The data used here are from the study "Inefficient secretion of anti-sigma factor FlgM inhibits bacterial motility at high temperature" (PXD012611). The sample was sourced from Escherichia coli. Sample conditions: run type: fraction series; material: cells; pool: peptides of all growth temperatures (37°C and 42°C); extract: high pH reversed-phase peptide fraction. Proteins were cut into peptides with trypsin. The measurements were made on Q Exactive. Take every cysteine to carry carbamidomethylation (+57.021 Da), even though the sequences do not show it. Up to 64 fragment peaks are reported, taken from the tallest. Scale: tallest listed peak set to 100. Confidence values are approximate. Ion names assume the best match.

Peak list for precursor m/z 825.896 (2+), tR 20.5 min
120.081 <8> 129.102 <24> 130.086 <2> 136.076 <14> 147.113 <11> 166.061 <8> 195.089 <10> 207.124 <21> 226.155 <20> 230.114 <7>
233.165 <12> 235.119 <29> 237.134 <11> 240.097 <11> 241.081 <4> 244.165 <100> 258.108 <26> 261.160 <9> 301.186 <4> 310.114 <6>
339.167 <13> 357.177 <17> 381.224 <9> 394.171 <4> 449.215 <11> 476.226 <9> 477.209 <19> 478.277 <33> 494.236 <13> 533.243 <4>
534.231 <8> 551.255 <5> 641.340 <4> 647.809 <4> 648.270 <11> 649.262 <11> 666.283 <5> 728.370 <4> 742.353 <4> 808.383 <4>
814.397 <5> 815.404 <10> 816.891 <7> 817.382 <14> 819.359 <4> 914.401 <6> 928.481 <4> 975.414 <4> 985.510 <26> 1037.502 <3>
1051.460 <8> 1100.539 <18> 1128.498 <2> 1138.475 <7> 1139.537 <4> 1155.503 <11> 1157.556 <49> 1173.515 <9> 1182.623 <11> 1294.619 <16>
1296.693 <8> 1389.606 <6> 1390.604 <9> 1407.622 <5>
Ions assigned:
ion	m/z
y_2	244.165
y_11	1157.556
y_4	478.277
internal-PH	235.119
b_2	258.108
y_9	985.510
y_1-H2O	129.102
internal-PH-CO	207.124
y_2-H2O	226.155
b_4-NH3	477.209
y_10	1100.539
b_3	357.177
y_12	1294.619
p-NH3(2+)	817.382
imm(Y)	136.076
b_3-H2O	339.167
b_4	494.236
b_2-H2O	240.097
b_6-H2O	648.270
b_6-NH3	649.262
y_1	147.113
internal-VH	237.134
b_11-H2O	1155.503
y_7	815.404
internal-HG	195.089
b_13-NH3	1390.604
y_3	381.224
b_4-H2O	476.226
b_11	1173.515
b_5-NH3	534.231
p-H2O(2+)	816.891
a_2	230.114
internal-HGN[Deamidated]	310.114
b_13-H2O	1389.606
b_5	551.255
b_13	1407.622
b_6	666.283
y_11-H2O	1139.537
y_12(2+)	647.809
y_5	641.340
b_8-NH3	819.359
y_6	728.370
b_2-NH3	241.081
b_5-H2O	533.243
y_8	928.481
y_1-NH3	130.086
Match: QEVHGN[Deamidated]GLSSYPHPK, probability 0.99
Modified residues: deamidation on N6
Molecular formula: C72H107N21O24
Explained intensity: 85%
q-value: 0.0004
Precursor neutral mass: 1649.777 Da
Order taken from the database: Q1-E2